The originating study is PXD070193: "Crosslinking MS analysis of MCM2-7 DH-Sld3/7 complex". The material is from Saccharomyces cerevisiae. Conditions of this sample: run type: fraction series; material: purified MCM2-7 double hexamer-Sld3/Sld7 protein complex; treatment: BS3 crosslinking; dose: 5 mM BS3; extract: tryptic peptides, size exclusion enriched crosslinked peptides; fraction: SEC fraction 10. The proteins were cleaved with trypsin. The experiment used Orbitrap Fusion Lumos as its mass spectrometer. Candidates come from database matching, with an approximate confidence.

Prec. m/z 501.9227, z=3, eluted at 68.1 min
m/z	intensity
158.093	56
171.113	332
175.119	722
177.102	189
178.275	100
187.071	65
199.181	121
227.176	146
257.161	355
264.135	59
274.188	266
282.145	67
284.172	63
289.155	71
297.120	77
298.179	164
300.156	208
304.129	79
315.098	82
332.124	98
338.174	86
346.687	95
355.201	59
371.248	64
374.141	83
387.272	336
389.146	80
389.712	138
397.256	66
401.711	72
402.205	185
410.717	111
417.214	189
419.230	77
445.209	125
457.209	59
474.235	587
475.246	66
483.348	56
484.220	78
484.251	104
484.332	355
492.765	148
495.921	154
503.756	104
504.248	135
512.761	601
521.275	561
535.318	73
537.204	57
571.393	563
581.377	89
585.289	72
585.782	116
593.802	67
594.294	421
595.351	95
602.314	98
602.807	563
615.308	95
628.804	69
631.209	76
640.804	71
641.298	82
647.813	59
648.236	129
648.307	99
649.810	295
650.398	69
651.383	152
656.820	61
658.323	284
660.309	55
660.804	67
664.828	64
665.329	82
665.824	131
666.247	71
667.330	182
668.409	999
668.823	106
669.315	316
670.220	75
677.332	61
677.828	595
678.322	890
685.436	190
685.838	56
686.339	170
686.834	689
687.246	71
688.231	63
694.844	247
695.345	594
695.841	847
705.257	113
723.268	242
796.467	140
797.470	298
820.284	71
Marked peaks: none made
Possible sequences: unknown
Precursor neutral mass: 1502.746 Da